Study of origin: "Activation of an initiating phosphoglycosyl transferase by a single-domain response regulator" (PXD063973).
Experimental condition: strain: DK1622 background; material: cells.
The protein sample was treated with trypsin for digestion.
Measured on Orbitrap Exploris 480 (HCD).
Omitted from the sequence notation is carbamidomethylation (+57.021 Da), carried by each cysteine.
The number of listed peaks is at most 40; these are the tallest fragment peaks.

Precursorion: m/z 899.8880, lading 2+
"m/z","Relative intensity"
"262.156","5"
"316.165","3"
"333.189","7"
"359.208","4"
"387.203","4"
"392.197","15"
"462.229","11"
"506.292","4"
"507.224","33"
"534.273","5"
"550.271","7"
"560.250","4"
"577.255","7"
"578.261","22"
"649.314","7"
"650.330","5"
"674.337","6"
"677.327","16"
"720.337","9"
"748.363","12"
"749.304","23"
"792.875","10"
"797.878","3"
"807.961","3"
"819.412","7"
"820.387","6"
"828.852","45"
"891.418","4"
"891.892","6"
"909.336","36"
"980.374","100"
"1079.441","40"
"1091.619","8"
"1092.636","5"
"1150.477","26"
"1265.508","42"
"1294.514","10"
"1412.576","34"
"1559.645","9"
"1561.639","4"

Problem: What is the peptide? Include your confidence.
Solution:
1. AAPFFDAVACGDDESAR | 99%

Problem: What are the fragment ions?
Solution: 333.189 is y3, 462.229 is y4, 577.255 is y5, 749.304 is y7, 909.336 is y8, 980.374 is y9, 1079.441 is y10, 1150.477 is y11, 1265.508 is y12, 1412.576 is y13, 1559.645 is y14, 828.852 is y15(2+), 387.203 is b4, 534.273 is b5, 720.337 is b7, 316.165 is y3-NH3, 359.208 is a4, 392.197 is PFF internal, 507.224 is PFFD internal, 578.261 is PFFDA internal, 677.327 is PFFDAV internal

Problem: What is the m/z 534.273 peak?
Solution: Peak m/z 534.273 -> b5: the first 5 residues (AAPFF), charge 1+.

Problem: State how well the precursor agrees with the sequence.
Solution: Referenced to the computed m/z of 899.8887, the error is -0.8 ppm.